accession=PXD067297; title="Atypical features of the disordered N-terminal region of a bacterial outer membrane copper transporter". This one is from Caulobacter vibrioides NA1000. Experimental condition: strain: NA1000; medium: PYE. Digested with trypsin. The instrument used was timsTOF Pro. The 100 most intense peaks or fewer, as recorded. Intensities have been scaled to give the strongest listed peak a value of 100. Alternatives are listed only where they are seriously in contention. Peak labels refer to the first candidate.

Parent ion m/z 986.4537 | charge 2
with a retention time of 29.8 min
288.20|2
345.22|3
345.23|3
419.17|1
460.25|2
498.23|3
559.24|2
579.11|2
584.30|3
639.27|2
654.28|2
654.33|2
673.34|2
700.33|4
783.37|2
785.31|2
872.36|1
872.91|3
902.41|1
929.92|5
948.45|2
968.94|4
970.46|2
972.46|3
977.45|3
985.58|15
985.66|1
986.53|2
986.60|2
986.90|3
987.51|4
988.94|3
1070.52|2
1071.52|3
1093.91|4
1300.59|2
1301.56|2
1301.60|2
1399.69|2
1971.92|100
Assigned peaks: prec at 1971.92 | y17 2+ at 929.92 | y12 2+ at 700.33 | y3 at 345.23 | prec-H2O 2+ at 977.45 | b5-H2O at 498.23 | y4 at 460.25 | y2 at 288.20 | y11 at 1300.59 | y11 13C at 1301.60 | y9 at 1070.52 | b9 at 902.41
Assignment: IDDATGVETTGHEWDGIR
Conf.: very likely
Elemental formula: C83H126N24O32 | Theoretical neutral mass: 1970.8970 Da | Mass error: -2.1 ppm | Backbone bonds with an ion: 7 of 17 | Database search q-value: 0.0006 | Protein: Cbb3-type cytochrome c oxidase subunit (ccoP, A0A0H3C806) | Protein positions: 6-23 | Observed mass: 1970.893 Da | Residues whose order the peaks leave open: D2-G6, E8-T9, T10-W14, I17-R18